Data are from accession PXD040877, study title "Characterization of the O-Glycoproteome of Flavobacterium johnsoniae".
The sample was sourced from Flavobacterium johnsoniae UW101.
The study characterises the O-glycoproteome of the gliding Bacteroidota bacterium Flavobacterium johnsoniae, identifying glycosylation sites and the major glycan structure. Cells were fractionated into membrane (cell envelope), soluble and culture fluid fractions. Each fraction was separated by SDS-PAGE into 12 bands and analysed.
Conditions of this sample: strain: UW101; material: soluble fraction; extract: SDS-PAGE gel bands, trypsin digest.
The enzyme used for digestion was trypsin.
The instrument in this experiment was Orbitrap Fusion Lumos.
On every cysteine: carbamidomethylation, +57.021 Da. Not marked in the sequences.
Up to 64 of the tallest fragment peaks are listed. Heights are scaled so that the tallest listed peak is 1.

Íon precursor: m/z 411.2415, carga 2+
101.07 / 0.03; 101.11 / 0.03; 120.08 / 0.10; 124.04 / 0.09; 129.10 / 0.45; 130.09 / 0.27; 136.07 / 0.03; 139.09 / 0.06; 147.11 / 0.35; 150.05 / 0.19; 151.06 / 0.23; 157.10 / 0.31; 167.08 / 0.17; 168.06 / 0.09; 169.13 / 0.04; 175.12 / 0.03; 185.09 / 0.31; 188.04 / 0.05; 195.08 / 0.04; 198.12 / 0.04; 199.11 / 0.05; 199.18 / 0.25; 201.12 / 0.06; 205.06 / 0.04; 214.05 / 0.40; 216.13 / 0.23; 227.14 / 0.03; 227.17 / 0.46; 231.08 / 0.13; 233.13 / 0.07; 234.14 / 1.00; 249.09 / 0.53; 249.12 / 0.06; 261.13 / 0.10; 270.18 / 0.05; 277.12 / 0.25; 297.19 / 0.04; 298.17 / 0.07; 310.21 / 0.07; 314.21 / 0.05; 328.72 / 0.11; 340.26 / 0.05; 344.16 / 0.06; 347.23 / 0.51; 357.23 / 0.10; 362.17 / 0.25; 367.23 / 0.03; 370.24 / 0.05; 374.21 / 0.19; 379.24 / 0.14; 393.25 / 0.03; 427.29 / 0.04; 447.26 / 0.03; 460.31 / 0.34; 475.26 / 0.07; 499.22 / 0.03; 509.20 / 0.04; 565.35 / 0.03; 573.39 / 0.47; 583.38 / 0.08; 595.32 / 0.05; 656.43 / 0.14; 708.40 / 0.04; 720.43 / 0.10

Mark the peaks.
K immonium = 101.11, y1-H2O+ = 129.10, y1-NH3+ = 130.09, y1+ = 147.11, b2-CH4SO+ = 185.09, IL-CO internal = 199.18, IS internal = 201.12, y2-H2O+ = 216.13, IL internal = 227.17, b2-H2O+ = 231.08, M(ox)I-CO internal = 233.13, y2+ = 234.14, b2+ = 249.09, M(ox)I internal = 261.13, b3-CH4SO+ = 298.17, LIS internal = 314.21, ILI internal = 340.26, b3-H2O+ = 344.16, y3+ = 347.23, b3+ = 362.17, M(ox)IL internal = 374.21, parent-CH4SO++ = 379.24, ILIS internal = 427.29, a4+ = 447.26, y4+ = 460.31, b4+ = 475.26, y5+ = 573.39, y6-CH4SO+ = 656.43, y6+ = 720.43

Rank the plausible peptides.
TM(ox)ILISK
Conf.: confident, 99%
Could also be: none found

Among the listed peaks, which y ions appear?
y1, y2, y3, y4, y5 and y6.

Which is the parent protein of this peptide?
Isoleucine--tRNA ligase (ileS, A5FM29), residues 1127 to 1133.

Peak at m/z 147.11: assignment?
Identity of m/z 147.11: y1+ - the last residue (K), charge 1+.

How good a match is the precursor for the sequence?
Theoretical m/z = 411.2437, thus error = -5.3 ppm.